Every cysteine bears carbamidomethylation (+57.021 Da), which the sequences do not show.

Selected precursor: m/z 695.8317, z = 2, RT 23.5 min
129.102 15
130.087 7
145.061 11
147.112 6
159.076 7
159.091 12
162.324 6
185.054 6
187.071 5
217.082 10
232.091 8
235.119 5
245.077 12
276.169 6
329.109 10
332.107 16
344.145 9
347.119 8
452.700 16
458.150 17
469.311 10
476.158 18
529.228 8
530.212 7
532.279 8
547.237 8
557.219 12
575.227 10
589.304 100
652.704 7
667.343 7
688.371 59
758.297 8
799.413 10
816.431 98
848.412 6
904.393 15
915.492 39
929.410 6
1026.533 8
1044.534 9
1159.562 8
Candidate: SGSDEVQVGQQRT (prob. 0.99)
Formula: C54H91N19O24
Theoretical neutral mass: 1389.6484 Da
Mass error: +0.3 ppm
Cleavages seen: 9 of 12
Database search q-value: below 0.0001
From protein: Complement C3 (C3, P01024)
Protein positions: 1571-1583
Taxon: Homo sapiens
Termini: one end was not made by the enzyme
Stretches of unproven order: S1-G2, R12-T13
Matched peaks: 589.304 = y5, 816.431 = y7, 688.371 = y6, 915.492 = y8, 476.158 = b5, 458.150 = b5-H2O, 332.107 = internal SDE, 245.077 = internal DE, 557.219 = b6-H2O, 145.061 = b2, 575.227 = b6, 329.109 = b4-H2O, 799.413 = y7-NH3, 217.082 = internal DE-CO, 344.145 = internal DEV, 1044.534 = y9, 1159.562 = y10, 232.091 = b3, 532.279 = y4, 347.119 = b4, 1026.533 = y9-H2O, 276.169 = y2

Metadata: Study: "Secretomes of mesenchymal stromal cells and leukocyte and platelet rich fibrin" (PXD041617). The analysed material came from Homo sapiens. The study compares the secreted proteome of human bone marrow mesenchymal stromal cells with that of leukocyte- and platelet-rich fibrin, an established growth-factor therapy, in the context of wound healing and regeneration. Conditioned media from three donors per group were analysed by label-free quantitative proteomics, with an additional pooled sample per group. The protease here was trypsin. Setup: LTQ Orbitrap Elite, HCD.